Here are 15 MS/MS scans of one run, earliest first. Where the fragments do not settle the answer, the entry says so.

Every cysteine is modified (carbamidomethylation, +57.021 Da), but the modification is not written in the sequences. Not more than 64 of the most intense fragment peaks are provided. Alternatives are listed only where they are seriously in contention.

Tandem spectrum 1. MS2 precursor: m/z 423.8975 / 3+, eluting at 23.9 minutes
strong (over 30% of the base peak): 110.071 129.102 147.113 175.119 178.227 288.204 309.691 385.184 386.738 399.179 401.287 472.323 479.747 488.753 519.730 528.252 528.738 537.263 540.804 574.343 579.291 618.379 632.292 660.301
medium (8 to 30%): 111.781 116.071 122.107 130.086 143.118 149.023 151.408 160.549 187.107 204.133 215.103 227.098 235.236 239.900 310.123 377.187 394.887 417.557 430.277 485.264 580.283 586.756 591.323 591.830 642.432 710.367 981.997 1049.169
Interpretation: STGREEHAILR with an M+1 precursor
Certainty: almost certain, 99%
Modified residues: none
Bonds covered: 7 of 10
Peaks accounted for:
110.071 → H immonium
175.119 → y1
288.204 → y2
385.184 → b4-NH3
399.179 → b7^2+
401.287 → y3
417.557 → precursor-H2O^3+
472.323 → y4
540.804 → y9^2+
591.323 → y10^2+
591.830 → y10^2+ isotope
660.301 → b6

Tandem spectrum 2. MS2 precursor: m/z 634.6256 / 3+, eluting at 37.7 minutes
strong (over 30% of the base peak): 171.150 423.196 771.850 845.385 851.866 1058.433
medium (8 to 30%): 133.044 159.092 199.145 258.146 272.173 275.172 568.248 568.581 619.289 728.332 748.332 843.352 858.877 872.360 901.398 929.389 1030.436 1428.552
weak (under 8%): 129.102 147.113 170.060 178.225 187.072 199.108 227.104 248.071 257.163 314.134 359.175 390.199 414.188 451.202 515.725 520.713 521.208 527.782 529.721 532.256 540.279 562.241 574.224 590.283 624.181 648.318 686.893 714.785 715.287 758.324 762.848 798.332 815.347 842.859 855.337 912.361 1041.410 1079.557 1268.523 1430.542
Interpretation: VVCSCTDGYRLAEDQK with an M+1 precursor
Certainty: almost certain, 99%
Modified residues: only the fixed ones
Bonds covered: 10 of 15
Peaks accounted for:
129.102 → y1-H2O
133.044 → C(cam) immonium
147.113 → y1
171.150 → a2
199.145 → b2
248.071 → int. CS
257.163 → y2-H2O
258.146 → y2-NH3
275.172 → y2
359.175 → b3
390.199 → y3
540.279 → y9^2+
568.248 → y14^3+
568.581 → y14^3+ isotope
590.283 → y5
648.318 → y11^2+
728.332 → y12^2+
762.848 → y13-H2O^2+
771.850 → y13^2+
842.859 → y14-H2O^2+
843.352 → y14-NH3^2+
851.866 → y14^2+
901.398 → y15^2+
1079.557 → y9

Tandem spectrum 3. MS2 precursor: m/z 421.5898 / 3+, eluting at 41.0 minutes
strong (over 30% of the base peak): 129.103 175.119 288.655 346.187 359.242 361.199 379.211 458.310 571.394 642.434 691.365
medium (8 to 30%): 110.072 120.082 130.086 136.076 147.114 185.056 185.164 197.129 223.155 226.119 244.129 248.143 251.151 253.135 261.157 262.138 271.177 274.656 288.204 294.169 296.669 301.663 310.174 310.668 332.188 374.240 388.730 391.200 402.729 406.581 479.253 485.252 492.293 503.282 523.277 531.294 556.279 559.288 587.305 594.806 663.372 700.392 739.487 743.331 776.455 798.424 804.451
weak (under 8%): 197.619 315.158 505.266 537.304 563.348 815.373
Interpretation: HRQTPALVALR with an M+1 precursor
Certainty: almost certain, 99%
Modified residues: none
Bonds covered: 8 of 10
Peaks accounted for:
110.072 → H immonium
175.119 → y1
253.135 → b4-H2O^2+
262.138 → b4^2+
271.177 → y2-NH3
288.204 → y2
294.169 → b2
301.663 → b5-H2O^2+
310.668 → b5^2+
346.187 → b6^2+
359.242 → y3
402.729 → b7^2+
458.310 → y4
505.266 → b4-H2O
523.277 → b4
571.394 → y5
642.434 → y6
663.372 → a6
691.365 → b6
739.487 → y7
776.455 → a7
804.451 → b7

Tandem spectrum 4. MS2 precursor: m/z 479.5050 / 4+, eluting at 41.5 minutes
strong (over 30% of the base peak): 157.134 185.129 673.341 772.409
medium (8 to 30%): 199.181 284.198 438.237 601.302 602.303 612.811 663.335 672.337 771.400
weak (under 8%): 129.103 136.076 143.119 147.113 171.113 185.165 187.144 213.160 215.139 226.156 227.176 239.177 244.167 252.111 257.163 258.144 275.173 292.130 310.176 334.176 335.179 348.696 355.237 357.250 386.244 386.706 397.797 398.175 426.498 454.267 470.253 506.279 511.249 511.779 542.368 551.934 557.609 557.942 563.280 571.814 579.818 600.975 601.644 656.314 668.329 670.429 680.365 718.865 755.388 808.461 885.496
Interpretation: LINHYMNQETQGKLPK with an M+1 precursor
Certainty: highly likely, 90%
Modified residues: none
Bonds covered: 10 of 15
Peaks accounted for:
129.103 → y1-H2O
136.076 → Y immonium
147.113 → y1
199.181 → a2
226.156 → y2-H2O
227.176 → b2
244.167 → y2
357.250 → y3
386.244 → y7^2+
506.279 → y9-NH3^2+
542.368 → y5
563.280 → y14^3+
571.814 → y10^2+
600.975 → y15^3+
670.429 → y6
718.865 → y12^2+

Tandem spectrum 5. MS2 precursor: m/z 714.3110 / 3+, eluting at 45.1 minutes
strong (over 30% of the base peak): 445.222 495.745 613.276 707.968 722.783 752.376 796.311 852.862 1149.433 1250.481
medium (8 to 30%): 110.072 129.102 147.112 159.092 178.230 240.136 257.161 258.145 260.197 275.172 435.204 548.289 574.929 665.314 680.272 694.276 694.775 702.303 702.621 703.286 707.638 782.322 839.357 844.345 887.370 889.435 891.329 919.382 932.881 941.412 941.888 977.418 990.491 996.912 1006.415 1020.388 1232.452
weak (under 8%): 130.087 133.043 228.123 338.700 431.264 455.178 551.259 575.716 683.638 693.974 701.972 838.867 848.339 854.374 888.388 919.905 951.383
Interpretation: WDDRSCAEETHGFICQK with an M+2 precursor
Certainty: almost certain, 99%
Modified residues: only the fixed ones
Bonds covered: 12 of 16
Peaks accounted for:
110.072 → H immonium
129.102 → y1-H2O
130.087 → y1-NH3
133.043 → C(cam) immonium
147.112 → y1
159.092 → W immonium
257.161 → y2-H2O
258.145 → y2-NH3
275.172 → y2
435.204 → y3
445.222 → y7^2+
495.745 → y8^2+
548.289 → y4
551.259 → y9-H2O^2+
574.929 → y14^3+
613.276 → y15^3+
694.276 → b11^2+
694.775 → b11^2+ isotope
707.638 → precursor-H2O^3+
707.968 → precursor-NH3^3+
722.783 → b12^2+
752.376 → y6
796.311 → b13^2+
844.345 → b14-NH3^2+
852.862 → b14^2+
889.435 → y7
891.329 → b7
932.881 → b15^2+
990.491 → y8
996.912 → b16^2+
1020.388 → b8
1149.433 → b9
1232.452 → b10-H2O
1250.481 → b10

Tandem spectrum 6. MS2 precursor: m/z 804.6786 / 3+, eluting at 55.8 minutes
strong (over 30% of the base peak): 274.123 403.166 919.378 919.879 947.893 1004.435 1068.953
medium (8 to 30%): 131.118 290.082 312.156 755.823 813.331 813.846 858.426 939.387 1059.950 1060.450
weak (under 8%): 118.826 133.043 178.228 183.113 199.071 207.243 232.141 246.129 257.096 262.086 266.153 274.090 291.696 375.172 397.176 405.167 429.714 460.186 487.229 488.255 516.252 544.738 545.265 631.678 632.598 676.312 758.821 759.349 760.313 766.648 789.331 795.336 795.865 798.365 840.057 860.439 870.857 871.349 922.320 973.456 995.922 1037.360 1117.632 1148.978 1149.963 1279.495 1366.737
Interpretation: LCEIGPDDCYVDDGYSYRGR with an M+2 precursor
Certainty: almost certain, 99%
Modified residues: only the fixed ones
Bonds covered: 12 of 19
Peaks accounted for:
133.043 → C(cam) immonium
232.141 → y2
246.129 → a2
262.086 → int. CE-CO
274.123 → b2
290.082 → int. CE
375.172 → a3
403.166 → b3
429.714 → y7^2+
460.186 → int. CEIG
487.229 → y8^2+
488.255 → a4
516.252 → b4
544.738 → y9^2+
755.823 → y12^2+
813.331 → y13^2+
858.426 → y7
870.857 → y14^2+
919.378 → y15^2+
919.879 → y15^2+ isotope
939.387 → y16-NH3^2+
947.893 → y16^2+
973.456 → y8
995.922 → y17-NH3^2+
1004.435 → y17^2+
1059.950 → y18-H2O^2+
1060.450 → y18-NH3^2+
1068.953 → y18^2+
1148.978 → y19^2+

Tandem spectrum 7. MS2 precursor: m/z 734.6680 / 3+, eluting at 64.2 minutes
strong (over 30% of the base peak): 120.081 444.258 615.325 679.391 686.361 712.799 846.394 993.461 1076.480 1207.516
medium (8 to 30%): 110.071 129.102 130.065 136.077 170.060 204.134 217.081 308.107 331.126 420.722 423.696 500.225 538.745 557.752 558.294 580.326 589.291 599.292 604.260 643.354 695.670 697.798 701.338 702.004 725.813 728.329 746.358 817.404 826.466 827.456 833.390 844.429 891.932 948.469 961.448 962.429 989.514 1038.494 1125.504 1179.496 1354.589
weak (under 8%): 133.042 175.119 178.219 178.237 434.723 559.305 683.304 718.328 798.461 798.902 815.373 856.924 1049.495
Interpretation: NRNDVFSENMFCAGNPATR with an M+2 precursor
Certainty: almost certain, 99%
Modified residues: only the fixed ones
Bonds covered: 14 of 18
Peaks accounted for:
120.081 → F immonium
133.042 → C(cam) immonium
136.077 → b2^2+
175.119 → y1
217.081 → int. SE
308.107 → int. FC
331.126 → int. SEN
423.696 → y8^2+
444.258 → y4
500.225 → b4
538.745 → b9^2+
558.294 → y5
599.292 → b5
604.260 → b10^2+
615.325 → y6
686.361 → y7
728.329 → precursor-NH3^3+
746.358 → b6
815.373 → b7-H2O
833.390 → b7
846.394 → y8
962.429 → b8
993.461 → y9
1076.480 → b9
1207.516 → b10
1354.589 → b11

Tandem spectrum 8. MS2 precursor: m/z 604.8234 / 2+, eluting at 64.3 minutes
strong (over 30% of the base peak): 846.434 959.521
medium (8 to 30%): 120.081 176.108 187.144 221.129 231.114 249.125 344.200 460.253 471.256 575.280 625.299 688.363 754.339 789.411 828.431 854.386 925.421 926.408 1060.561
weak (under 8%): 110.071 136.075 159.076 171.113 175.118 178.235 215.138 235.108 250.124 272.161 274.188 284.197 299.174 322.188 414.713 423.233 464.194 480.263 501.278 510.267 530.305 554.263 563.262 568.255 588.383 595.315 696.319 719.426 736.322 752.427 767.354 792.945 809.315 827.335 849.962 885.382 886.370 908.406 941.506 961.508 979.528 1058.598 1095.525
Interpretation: FTIGTIDGEVR with an M+1 precursor
Certainty: almost certain, 99%
Modified residues: none
Bonds covered: 9 of 10
Peaks accounted for:
120.081 → F immonium
159.076 → int. GT
171.113 → int. IG
175.118 → y1
187.144 → int. TI-CO
215.138 → int. TI
221.129 → a2
231.114 → b2-H2O
249.125 → b2
272.161 → int. TIG
274.188 → y2
344.200 → b3-H2O
414.713 → y8-H2O^2+
460.253 → y4
471.256 → y9-H2O^2+
480.263 → y9^2+
575.280 → y5
595.315 → precursor-H2O^2+
688.363 → y6
789.411 → y7
828.431 → y8-H2O
846.434 → y8
941.506 → y9-H2O
959.521 → y9
1060.561 → y10

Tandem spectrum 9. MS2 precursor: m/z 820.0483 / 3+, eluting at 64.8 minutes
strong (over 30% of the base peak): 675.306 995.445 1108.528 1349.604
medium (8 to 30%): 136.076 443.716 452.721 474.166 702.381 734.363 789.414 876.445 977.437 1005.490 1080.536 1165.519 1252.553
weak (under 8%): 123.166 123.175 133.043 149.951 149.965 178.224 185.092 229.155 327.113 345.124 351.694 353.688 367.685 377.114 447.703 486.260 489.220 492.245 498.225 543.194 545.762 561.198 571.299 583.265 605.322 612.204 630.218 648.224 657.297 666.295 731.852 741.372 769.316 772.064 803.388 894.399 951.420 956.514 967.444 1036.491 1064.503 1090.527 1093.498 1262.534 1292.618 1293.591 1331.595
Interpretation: VRWEYCTIPSCESSPLSTER with an M+1 precursor
Certainty: almost certain, 99%
Modified residues: only the fixed ones
Bonds covered: 13 of 19
Peaks accounted for:
133.043 → C(cam) immonium
136.076 → Y immonium
185.092 → int. PS
327.113 → int. PSC-H2O
345.124 → int. PSC
351.694 → y6^2+
367.685 → b5^2+
377.114 → int. SCE
447.703 → b6^2+
474.166 → int. PSCE
489.220 → b7-H2O^2+
492.245 → y4
498.225 → b7^2+
545.762 → b8-H2O^2+
561.198 → int. PSCES
571.299 → b4
583.265 → y10^2+
605.322 → y5
666.295 → y12-H2O^2+
675.306 → y12^2+
702.381 → y6
731.852 → y13^2+
734.363 → b5
789.414 → y7
876.445 → y8
894.399 → b6
967.444 → a7
977.437 → b7-H2O
995.445 → b7
1005.490 → y9
1080.536 → a8
1090.527 → b8-H2O
1108.528 → b8
1165.519 → y10
1252.553 → y11
1292.618 → b10
1331.595 → y12-H2O
1349.604 → y12

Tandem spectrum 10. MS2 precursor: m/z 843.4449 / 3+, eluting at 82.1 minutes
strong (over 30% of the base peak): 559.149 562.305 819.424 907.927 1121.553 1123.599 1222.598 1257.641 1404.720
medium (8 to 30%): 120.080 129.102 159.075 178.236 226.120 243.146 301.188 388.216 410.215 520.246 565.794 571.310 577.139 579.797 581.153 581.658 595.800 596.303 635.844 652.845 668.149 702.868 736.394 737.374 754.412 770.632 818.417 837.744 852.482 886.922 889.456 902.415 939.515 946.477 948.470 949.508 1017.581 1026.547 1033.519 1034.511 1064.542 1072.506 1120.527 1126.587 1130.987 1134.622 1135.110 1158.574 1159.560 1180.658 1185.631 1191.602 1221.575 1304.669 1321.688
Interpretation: SATGNSILREEVFPSSFSAVSITK with an M+1 precursor
Certainty: highly likely, 90%
Modified residues: none
Bonds covered: 7 of 23
Peaks accounted for:
120.080 → F immonium
129.102 → y1-H2O
159.075 → b2
562.305 → y11^2+
579.797 → b11^2+
635.844 → y12^2+
702.868 → b13^2+
852.482 → y8
939.515 → y9
946.477 → b18-H2O^2+
1026.547 → y10
1123.599 → y11
1158.574 → b11
1257.641 → b12
1404.720 → b13

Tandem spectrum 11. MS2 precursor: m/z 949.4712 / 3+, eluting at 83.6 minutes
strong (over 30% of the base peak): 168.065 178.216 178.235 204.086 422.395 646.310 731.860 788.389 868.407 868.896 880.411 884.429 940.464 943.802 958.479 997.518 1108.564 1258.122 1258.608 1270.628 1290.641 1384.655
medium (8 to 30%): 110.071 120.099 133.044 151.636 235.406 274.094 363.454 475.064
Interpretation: HQLINYHQEQAVNCLLGNVFYER with an M+1 precursor
Certainty: highly likely, 90%
Modified residues: only the fixed ones
Bonds covered: 6 of 22
Peaks accounted for:
110.071 → H immonium
133.044 → C(cam) immonium
646.310 → b10^2+
788.389 → b13^2+
868.407 → b14^2+
884.429 → y7
997.518 → y8
1270.628 → y10
1290.641 → y21^2+

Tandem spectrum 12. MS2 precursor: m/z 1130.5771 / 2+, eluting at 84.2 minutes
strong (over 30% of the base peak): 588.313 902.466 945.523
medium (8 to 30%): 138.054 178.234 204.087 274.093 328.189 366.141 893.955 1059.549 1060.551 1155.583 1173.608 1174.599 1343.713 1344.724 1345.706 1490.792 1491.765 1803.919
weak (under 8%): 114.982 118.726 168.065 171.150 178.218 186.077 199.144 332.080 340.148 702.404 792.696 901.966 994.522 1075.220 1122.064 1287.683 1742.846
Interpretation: VVEEPN[Deamidated]TFGLNNPFLPQTSR
Certainty: less likely, 35%
Next best: VVEEPNTFGLNNPFLPQTSR with an M+1 precursor (less likely, 35%); VVEEPNTFGLNN[Deamidated]PFLPQTSR (less likely, 15%)
Peaks accounted for, assuming the first:
171.150 → a2
199.144 → b2
328.189 → b3
588.313 → y5
893.955 → y16-NH3^2+
902.466 → y16^2+
945.523 → y8
1122.064 → precursor-NH3^2+
1155.583 → y10-H2O
1173.608 → y10
1343.713 → y12
1490.792 → y13
1803.919 → y16

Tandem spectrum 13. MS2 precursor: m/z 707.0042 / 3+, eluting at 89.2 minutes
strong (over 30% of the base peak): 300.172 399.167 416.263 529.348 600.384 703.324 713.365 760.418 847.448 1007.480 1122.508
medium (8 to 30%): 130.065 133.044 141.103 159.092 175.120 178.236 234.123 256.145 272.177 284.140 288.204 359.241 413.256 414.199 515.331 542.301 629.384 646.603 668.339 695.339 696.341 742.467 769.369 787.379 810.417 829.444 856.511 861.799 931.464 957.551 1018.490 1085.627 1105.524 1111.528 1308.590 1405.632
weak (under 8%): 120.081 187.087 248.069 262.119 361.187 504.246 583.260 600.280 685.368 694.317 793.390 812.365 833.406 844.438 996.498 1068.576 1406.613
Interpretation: LWLEGNPWDCSCALGALR with an M+1 precursor
Certainty: almost certain, 99%
Modified residues: only the fixed ones
Bonds covered: 15 of 17
Peaks accounted for:
133.044 → C(cam) immonium
159.092 → W immonium
175.120 → y1
248.069 → int. CS
256.145 → int. PW-CO
272.177 → a2
284.140 → int. PW
288.204 → y2
300.172 → b2
359.241 → y3
399.167 → int. PWD
413.256 → b3
414.199 → int. LEGN
416.263 → y4
504.246 → y9^2+
529.348 → y5
542.301 → b4
600.384 → y6
685.368 → a6
694.317 → y12-H2O^2+
696.341 → b6-NH3
703.324 → y12^2+
713.365 → b6
760.418 → y7
793.390 → b7-NH3
810.417 → b7
829.444 → y8-H2O
847.448 → y8
996.498 → b8
1007.480 → y9
1111.528 → b9
1122.508 → y10
1308.590 → y11
1405.632 → y12

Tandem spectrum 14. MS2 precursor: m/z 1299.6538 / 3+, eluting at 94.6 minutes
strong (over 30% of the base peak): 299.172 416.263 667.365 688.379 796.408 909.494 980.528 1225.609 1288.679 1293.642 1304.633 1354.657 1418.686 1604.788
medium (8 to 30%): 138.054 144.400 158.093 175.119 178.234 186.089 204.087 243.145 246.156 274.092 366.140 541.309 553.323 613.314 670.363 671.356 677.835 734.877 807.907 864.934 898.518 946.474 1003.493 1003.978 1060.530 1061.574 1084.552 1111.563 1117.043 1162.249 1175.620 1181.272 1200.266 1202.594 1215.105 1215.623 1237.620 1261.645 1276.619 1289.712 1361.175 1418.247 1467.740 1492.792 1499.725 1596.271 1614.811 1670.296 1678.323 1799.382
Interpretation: NAIGGKFPLYNLGFGNNLNYNFLENMALENHGLAR with an M+1 precursor
Certainty: almost certain, 99%
Modified residues: none
Bonds covered: 26 of 34
Peaks accounted for:
158.093 → a2
175.119 → y1
186.089 → b2
243.145 → int. GGK
246.156 → y2
299.172 → b3
416.263 → y4
541.309 → b6
553.323 → y5
613.314 → y11^2+
667.365 → y6
670.363 → b7-H2O
671.356 → b7-NH3
677.835 → y12^2+
688.379 → b7
796.408 → y7
807.907 → y14^2+
864.934 → y15^2+
898.518 → b9
909.494 → y8
946.474 → y16^2+
980.528 → y9
1003.493 → y17^2+
1061.574 → b10
1084.552 → b20^2+
1111.563 → y10
1117.043 → y19^2+
1175.620 → b11
1202.594 → y21^2+
1215.105 → b22^2+
1225.609 → y11
1237.620 → y33^3+
1293.642 → precursor-NH3^3+
1304.633 → y23^2+
1354.657 → y12
1361.175 → y24^2+
1467.740 → y13
1492.792 → b14
1499.725 → y26^2+
1596.271 → y28-NH3^2+
1604.788 → y28^2+
1614.811 → y14
1678.323 → y29^2+
1799.382 → y32^2+

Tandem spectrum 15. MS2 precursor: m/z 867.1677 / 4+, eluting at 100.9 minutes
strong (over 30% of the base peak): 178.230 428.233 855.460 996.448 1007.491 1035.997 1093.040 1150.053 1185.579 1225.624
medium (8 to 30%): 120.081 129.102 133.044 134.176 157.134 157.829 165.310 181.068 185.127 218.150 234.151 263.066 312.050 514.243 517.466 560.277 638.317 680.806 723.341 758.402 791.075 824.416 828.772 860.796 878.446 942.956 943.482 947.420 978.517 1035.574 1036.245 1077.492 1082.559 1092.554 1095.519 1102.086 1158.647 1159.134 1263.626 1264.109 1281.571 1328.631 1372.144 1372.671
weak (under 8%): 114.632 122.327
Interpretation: ALIDM[Oxidation]YSEGVADLGEMIMHFPLCPPAEKDAK with an M+1 precursor
Certainty: almost certain, 99%
Modified residues: oxidation on M5
Bonds covered: 16 of 30
Peaks accounted for:
120.081 → F immonium
129.102 → y1-H2O
133.044 → C(cam) immonium
157.134 → a2
185.127 → b2
218.150 → y2
428.233 → y8^2+
560.277 → b5
638.317 → int. PPAEKD
723.341 → b6
758.402 → y7
855.460 → y8
942.956 → y16^2+
996.448 → b9
1007.491 → y17^2+
1035.997 → y18^2+
1077.492 → b10-H2O
1092.554 → y19^2+
1095.519 → b10
1150.053 → y20^2+
1185.579 → y21^2+
1225.624 → y11
1263.626 → y23^2+
1281.571 → b12
1372.671 → y12

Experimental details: Enzyme: trypsin. MS2 spectra: HCD, acquired on Orbitrap Fusion Lumos.